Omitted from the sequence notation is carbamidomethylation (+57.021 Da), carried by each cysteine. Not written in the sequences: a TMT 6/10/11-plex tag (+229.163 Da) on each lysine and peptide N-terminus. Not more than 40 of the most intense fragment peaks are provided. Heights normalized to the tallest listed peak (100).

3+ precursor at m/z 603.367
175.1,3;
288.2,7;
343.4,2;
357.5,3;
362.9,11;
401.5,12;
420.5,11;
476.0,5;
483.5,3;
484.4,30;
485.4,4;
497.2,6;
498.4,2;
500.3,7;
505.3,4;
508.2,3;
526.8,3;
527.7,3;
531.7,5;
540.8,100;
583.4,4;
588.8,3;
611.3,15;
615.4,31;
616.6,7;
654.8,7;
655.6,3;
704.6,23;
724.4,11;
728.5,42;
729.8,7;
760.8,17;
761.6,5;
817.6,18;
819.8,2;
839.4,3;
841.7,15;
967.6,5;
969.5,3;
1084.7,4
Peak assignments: 175.1 = y1 +R, 288.2 = y2 +L, 401.5 = y3 +I, 500.3 = y4 +V, 615.4 = y5 +D, 728.5 = y6 +I, 841.7 = y7 +L, 969.5 = y8 +Q, 1084.7 = y9 +D, 497.2 = b3 +APV, 611.3 = b4 +N, 724.4 = b5 +I, 362.9 = b5++, 839.4 = b6 +D, 420.5 = b6++, 967.6 = b7 +Q, 484.4 = b7++, 540.8 = b8++ +L, 654.8 = b10++ +ID, 704.6 = b11++ +V, 760.8 = b12++ +I, 817.6 = b13++ +L, 583.4 = a4, 498.4 = b3 isotope
Rank 1: APVNIDQLIDVILR
Probability: 99%
PTMs: only the fixed ones
Molecular formula: C79[13C]4H143N20[15N]O23
Calculated monoisotopic mass: 1807.0770 Da
From protein: Acetyl-CoA synthetase (PAPYR_1269, A0ABQ8UX06)
Order not shown by the fragments: A1-V3

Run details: The biological source of the sample is Paratrimastix pyriformis. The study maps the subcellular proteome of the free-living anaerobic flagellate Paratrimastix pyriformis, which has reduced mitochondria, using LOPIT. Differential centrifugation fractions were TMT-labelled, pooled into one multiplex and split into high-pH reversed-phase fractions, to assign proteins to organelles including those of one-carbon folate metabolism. Conditions of this sample: material: cells; tmt channels: differential centrifugation subcellular fractions (LOPIT). Enzymatic digestion was performed using trypsin. Instrument: Orbitrap Fusion; fragmentation: CID. Fragment masses are of low resolution, good to about 0.5 m/z.